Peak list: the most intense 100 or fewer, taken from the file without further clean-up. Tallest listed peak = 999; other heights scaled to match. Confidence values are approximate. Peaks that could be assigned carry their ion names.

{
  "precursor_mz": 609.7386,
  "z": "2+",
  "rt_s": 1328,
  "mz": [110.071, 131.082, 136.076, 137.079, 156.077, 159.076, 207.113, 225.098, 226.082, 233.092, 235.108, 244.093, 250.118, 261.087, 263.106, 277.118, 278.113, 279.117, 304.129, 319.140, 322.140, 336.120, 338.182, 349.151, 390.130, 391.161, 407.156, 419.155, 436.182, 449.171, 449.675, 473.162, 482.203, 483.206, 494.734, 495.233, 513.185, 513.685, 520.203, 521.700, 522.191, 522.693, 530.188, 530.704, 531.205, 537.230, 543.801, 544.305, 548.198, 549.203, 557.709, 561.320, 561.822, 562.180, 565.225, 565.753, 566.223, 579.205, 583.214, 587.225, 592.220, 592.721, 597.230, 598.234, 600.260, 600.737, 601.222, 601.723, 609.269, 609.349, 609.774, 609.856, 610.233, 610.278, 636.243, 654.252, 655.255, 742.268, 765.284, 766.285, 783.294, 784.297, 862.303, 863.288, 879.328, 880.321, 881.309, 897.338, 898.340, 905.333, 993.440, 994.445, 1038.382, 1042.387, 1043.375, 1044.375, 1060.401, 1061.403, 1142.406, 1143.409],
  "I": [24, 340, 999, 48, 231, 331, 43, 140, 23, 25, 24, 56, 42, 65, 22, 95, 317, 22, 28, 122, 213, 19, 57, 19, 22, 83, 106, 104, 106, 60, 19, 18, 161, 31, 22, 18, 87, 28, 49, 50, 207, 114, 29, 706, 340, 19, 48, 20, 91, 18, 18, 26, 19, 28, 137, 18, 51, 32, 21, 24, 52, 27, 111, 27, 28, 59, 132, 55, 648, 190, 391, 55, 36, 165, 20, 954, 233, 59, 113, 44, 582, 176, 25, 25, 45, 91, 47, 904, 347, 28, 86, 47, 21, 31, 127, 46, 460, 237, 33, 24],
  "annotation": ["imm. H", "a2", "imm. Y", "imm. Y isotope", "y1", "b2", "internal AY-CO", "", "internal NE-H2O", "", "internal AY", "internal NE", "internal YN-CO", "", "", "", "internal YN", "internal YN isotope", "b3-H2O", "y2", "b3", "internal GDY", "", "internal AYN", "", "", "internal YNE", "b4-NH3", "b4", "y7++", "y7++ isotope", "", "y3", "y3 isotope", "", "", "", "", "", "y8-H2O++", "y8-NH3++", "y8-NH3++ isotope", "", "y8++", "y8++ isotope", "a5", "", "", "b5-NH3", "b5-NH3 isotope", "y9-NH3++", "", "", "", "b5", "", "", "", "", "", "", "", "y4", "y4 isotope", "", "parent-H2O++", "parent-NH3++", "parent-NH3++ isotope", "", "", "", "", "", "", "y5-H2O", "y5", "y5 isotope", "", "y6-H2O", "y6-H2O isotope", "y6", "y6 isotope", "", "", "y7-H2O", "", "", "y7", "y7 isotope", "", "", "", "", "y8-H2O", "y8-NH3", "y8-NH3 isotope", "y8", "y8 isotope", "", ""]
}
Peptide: SAYNEGDYYH
Estimated probability: 99%
Next best: -
Mods: none | Chemical formula: C54H67N13O20 | Matched intensity: 76% | Precursor neutral mass: 1217.463 Da | Stretches of unproven order: S1-A2

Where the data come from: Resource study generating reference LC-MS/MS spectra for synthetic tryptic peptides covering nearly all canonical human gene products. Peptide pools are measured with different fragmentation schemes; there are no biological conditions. Experimental condition: run type: standard. Ion dissociation was performed by HCD. The sample consists of synthetic peptides.